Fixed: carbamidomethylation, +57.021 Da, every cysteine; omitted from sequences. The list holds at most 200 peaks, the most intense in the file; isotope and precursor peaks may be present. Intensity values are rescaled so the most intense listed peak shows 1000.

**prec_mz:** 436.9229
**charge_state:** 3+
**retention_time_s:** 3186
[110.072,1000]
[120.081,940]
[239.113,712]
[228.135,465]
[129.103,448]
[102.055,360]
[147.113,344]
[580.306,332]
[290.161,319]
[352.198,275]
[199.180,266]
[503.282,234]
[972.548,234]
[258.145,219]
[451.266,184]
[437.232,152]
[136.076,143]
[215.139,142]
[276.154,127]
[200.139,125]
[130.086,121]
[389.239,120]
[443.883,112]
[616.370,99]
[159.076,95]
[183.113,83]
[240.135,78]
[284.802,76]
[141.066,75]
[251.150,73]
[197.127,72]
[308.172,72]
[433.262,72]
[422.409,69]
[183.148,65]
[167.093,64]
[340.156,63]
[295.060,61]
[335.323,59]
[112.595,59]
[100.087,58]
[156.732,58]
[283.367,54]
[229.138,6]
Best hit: HTLVEIINLEK (confidence 99%)
Elemental formula: C59H101N15O18
Matched intensity: 61%
Neutral mass: 1307.747 Da
Residues whose order the peaks leave open: H1-T2
Peak labels: 102.055 -> immonium E, 110.072 -> immonium H, 129.103 -> y1-H2O+, 130.086 -> y1-NH3+, 147.113 -> y1+, 197.127 -> internal TL-H2O, 200.139 -> internal IN-CO, 215.139 -> internal TL, 228.135 -> internal IN, 229.138 -> internal IN iso1, 239.113 -> b2+, 258.145 -> y2-H2O+, 276.154 -> y2+, 352.198 -> b3+, 389.239 -> y3+, 451.266 -> b4+, 503.282 -> y4+, 580.306 -> b5+, 616.370 -> y5+

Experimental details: Experimental condition: material: cell pellet. Protein digestion was performed with trypsin. Which instrument? Q Exactive.